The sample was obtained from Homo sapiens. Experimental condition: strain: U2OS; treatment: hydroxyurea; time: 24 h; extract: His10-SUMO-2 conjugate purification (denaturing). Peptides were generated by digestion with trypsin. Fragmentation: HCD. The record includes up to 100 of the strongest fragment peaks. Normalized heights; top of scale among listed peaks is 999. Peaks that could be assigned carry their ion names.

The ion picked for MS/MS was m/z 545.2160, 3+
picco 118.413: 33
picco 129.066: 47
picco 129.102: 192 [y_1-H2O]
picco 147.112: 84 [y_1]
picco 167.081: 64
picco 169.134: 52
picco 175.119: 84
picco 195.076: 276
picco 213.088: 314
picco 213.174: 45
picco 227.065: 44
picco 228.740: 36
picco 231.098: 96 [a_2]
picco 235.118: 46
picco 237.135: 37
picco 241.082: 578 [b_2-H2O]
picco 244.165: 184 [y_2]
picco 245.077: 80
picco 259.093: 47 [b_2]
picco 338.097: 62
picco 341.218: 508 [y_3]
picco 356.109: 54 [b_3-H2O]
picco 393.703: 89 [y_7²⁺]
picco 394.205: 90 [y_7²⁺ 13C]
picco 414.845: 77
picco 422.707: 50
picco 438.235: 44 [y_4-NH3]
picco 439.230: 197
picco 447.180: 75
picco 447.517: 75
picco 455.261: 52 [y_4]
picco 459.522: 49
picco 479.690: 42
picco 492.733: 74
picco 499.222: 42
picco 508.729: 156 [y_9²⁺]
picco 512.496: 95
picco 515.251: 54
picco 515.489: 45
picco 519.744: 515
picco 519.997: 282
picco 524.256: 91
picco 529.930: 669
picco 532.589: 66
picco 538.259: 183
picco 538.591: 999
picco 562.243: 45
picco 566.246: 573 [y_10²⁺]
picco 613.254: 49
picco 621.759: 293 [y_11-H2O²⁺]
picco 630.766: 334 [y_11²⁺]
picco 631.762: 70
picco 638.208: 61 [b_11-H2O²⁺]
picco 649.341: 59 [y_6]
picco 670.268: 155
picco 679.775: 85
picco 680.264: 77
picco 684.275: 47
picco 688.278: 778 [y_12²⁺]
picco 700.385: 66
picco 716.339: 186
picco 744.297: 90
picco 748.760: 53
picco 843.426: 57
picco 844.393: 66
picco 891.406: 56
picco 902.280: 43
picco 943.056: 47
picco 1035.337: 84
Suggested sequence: EEDEDDDHGHNPPK, probability 0.99
PTMs: none
Calculated monoisotopic mass: 1632.6288 Da
Source protein: Ubiquitin carboxyl-terminal hydrolase 34 (USP34, Q70CQ2)
Position in protein: 622-635
Organism: Homo sapiens
Measured neutral mass: 1632.626 Da